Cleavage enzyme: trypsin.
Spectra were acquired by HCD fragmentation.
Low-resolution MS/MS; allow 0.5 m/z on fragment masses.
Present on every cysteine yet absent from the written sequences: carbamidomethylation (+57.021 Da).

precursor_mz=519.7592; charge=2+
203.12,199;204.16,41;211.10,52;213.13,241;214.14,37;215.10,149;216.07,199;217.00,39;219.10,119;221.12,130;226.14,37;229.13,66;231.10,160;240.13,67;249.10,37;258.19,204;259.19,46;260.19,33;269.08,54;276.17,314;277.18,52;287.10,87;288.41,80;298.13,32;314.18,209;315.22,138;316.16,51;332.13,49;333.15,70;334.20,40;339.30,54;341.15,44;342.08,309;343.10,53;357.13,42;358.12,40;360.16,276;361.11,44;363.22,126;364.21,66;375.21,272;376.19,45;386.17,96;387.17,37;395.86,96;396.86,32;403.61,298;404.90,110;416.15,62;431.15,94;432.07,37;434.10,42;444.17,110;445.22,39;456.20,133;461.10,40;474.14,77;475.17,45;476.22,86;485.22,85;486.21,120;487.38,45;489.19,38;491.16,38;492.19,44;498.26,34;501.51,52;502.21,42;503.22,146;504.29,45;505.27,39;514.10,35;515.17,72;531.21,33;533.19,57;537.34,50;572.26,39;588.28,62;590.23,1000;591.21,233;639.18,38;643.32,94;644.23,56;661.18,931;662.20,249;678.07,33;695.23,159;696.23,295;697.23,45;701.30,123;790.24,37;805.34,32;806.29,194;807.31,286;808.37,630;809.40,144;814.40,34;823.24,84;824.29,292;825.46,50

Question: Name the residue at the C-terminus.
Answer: Residue: lysine (K).

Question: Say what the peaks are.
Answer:
m/z 203.12: a2
m/z 213.13: b2-H2O
m/z 231.10: b2
m/z 276.17: y2
m/z 357.13: y3-H2O
m/z 360.16: b3-H2O
m/z 361.11: b3-H2O iso1
m/z 375.21: y3
m/z 376.19: y3 iso1
m/z 404.90: y7²⁺
m/z 431.15: b4-H2O
m/z 432.07: b4-H2O iso1
m/z 485.22: y4-H2O
m/z 486.21: y4-NH3
m/z 487.38: y4-NH3 iso1
m/z 503.22: y4
m/z 504.29: y4 iso1
m/z 572.26: y5-H2O
m/z 590.23: y5
m/z 591.21: y5 iso1
m/z 643.32: y6-H2O
m/z 661.18: y6
m/z 662.20: y6 iso1
m/z 808.37: y7
m/z 809.40: y7 iso1

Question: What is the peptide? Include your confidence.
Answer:
- ETFASQVEK | 0.99